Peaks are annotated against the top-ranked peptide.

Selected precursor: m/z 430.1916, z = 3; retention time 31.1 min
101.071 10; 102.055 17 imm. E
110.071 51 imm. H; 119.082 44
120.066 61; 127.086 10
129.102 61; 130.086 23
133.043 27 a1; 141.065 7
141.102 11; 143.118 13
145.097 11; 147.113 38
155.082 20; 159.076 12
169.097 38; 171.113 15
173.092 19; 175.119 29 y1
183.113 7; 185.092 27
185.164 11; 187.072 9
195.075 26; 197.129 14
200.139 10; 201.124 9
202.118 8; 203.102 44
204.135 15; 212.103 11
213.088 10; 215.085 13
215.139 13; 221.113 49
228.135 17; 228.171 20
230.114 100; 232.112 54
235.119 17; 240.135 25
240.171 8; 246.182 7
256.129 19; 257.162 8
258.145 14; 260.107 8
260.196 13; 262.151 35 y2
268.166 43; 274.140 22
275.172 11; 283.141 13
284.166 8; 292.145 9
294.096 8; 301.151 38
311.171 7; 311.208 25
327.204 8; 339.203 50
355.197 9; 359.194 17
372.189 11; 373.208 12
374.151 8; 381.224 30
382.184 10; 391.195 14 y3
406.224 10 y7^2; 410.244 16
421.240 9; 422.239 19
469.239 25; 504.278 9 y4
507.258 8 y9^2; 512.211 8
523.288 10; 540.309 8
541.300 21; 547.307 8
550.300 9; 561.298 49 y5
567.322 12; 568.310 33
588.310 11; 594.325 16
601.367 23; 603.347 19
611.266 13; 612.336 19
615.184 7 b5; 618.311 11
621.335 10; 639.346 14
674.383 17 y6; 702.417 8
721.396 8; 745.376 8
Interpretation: C[+57.0215]DSDHLGLESR
P(correct): 0.90
Elemental formula: C50H81N17O21S; Theoretical neutral mass: 1287.5514 Da; Error: +1.2 ppm; Matched intensity: 14%; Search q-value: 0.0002; Source protein: Beta-1,3-galactosyl-O-glycosyl-glycoprotein beta-1,6-N-acetylglucosaminyltransferase 3 (GCNT3, O95395); Position in protein: 35-45; Order not fixed by the main ion series: C1-D2, S3-D4

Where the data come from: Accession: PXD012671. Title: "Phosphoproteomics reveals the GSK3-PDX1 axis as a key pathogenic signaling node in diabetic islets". Species in the dataset: Homo sapiens and Mus musculus. Recorded for this sample: material: pancreatic islets. Protease: trypsin. MS2 spectra: HCD, acquired on Q Exactive.